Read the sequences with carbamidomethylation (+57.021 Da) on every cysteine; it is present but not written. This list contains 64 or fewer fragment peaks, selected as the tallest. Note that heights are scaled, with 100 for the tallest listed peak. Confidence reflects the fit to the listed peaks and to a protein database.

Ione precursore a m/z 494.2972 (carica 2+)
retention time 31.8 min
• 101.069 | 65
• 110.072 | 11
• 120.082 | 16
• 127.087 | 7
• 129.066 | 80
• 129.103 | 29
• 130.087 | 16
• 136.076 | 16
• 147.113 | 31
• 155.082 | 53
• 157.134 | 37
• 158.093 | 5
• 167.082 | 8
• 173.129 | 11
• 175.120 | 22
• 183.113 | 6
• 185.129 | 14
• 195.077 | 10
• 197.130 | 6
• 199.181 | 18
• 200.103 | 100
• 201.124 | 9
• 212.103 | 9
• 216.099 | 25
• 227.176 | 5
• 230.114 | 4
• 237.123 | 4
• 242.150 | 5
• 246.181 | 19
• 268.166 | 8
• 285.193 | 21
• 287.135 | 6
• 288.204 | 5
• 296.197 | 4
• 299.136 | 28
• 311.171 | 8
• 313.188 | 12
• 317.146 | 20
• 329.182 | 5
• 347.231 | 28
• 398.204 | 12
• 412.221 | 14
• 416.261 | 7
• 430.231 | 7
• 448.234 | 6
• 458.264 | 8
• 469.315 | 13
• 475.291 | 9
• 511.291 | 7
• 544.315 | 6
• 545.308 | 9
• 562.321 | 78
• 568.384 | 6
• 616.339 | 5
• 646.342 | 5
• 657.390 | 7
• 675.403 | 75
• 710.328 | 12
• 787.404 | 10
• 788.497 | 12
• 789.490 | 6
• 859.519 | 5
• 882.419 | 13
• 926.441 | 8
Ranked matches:
  GAALISQTVK: secure, 99%
Molecular formula: C43H78N12O14
Explained intensity: 72%
Backbone bonds with an ion: 8 of 9
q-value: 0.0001
Protein match: Large ribosomal subunit protein uL22 (rplV, A0AA87NNP3)
Location: 50-59
Precursor neutral mass: 986.580 Da
Order taken from the database: G1-A2
Annotation: 101.07 a2, 129.07 b2, 129.10 y1-H2O, 130.09 y1-NH3, 147.11 y1, 157.13 internal AL-CO, 173.13 internal IS-CO, 183.11 internal IS-H2O, 185.13 internal AL, 199.18 internal LI-CO, 200.10 b3, 201.12 internal IS, 212.10 internal QT-H2O, 216.10 internal SQ, 227.18 internal LI, 230.11 internal QT, 246.18 y2, 285.19 a4, 299.14 internal SQT-H2O, 311.17 internal ISQ-H2O, 313.19 b4, 317.15 internal SQT, 329.18 internal ISQ, 347.23 y3, 430.23 internal ISQT, 458.26 y4-NH3, 475.29 y4, 544.32 y5-H2O, 562.32 y5, 657.39 y6-H2O, 675.40 y6, 788.50 y7, 859.52 y8

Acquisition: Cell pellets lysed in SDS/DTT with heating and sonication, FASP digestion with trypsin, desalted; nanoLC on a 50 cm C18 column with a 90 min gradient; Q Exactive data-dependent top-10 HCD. Recorded for this sample: organism: Treponema sp. T19; material: cell pellet. The digesting enzyme was trypsin. MS instrument: Q Exactive.